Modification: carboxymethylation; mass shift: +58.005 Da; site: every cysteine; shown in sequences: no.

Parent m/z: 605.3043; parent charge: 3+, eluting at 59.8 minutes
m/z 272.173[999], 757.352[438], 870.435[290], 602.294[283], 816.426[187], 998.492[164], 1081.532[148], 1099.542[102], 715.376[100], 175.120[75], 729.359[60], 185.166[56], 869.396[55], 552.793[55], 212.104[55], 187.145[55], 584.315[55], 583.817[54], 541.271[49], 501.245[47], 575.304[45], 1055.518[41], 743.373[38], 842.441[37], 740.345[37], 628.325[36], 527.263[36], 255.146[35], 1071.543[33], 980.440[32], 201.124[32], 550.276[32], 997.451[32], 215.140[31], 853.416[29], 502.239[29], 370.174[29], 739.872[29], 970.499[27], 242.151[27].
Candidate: [+27.9949]-NIDRTELQTITNDPR - high
Modified residues: formylation on the N-terminus | Intensity explained: 83% | Backbone bonds with an ion: 9 of 14 | Observed mass: 1812.891 Da
Fragment ions:
* 175.120 = y1
* 187.145 = internal TI-CO
* 215.140 = internal TI
* 242.151 = internal LQ
* 255.146 = y2-NH3
* 272.173 = y2
* 370.174 = y3-NH3
* 501.245 = y4
* 527.263 = b4
* 541.271 = b9-H2O(2+)
* 550.276 = b9(2+)
* 602.294 = y5
* 715.376 = y6
* 729.359 = a6
* 757.352 = b6
* 816.426 = y7
* 842.441 = a7
* 853.416 = b7-NH3
* 870.435 = b7
* 970.499 = a8
* 998.492 = b8
* 1071.543 = a9
* 1081.532 = b9-H2O
* 1099.542 = b9

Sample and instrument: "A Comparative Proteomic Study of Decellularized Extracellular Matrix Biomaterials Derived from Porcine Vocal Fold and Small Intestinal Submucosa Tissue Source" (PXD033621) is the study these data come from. Sampled organism(s): Sus scrofa. Conditions of this sample: material: vocal fold; treatment: decellularized. Enzyme: trypsin. The mass spectrometer was Orbitrap Fusion.